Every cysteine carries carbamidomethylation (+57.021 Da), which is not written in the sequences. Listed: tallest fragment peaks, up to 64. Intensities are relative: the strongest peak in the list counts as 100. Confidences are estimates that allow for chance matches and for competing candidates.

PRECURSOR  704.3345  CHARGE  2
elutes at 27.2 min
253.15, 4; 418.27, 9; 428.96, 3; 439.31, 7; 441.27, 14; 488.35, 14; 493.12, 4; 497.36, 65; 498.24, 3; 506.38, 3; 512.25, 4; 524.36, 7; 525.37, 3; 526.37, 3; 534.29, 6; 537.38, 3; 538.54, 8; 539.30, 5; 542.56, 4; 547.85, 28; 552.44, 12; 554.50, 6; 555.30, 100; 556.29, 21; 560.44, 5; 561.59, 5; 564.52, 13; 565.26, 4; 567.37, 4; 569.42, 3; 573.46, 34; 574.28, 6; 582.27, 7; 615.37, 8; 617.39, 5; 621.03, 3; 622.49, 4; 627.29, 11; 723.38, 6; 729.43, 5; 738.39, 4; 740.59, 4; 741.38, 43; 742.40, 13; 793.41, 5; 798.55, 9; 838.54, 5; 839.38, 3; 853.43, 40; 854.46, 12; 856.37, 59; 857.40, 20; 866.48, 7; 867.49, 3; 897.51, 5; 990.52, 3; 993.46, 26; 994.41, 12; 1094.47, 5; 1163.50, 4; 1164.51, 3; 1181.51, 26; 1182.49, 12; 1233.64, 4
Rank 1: IISTHDADHNER
ID confidence: 0.99
Error: +0.4 ppm
Intensity explained: 70%
Bond coverage: 9 of 11
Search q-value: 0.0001
Measured neutral mass: 1406.654 Da
Order not fixed by the main ion series: N10-E11
Matched peaks:
418.27  y_3+
555.30  y_4+
741.38  y_6+
856.37  y_7+
993.46  y_8+
497.36  y_8++
1094.47  y_9+
547.85  y_9++
1181.51  y_10+
552.44  b_5+
738.39  b_7+
853.43  b_8+
990.52  b_9+
1233.64  b_11+
537.38  y_4-H2O+
723.38  y_6-H2O+
488.35  y_8-H2O++
1163.50  y_10-H2O+
534.29  b_5-H2O+
524.36  a_5+
556.29  y_4+ iso1
742.40  y_6+ iso1
854.46  b_8+ iso1
857.40  y_7+ iso1
994.41  y_8+ iso1
1182.49  y_10+ iso1

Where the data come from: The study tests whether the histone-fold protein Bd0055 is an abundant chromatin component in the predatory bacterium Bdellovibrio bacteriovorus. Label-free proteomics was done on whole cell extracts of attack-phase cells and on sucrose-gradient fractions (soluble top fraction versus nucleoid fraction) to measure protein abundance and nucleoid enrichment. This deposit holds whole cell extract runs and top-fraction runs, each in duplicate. Sample details: organism: Bdellovibrio bacteriovorus; material: cells; extract: sucrose gradient top fraction (soluble cytosolic proteins); method: LTQ Orbitrap Velos, CID, 120 min stepped gradient. Protease used: trypsin. Fragmented using CID. Fragment masses are of low resolution, good to about 0.5 m/z.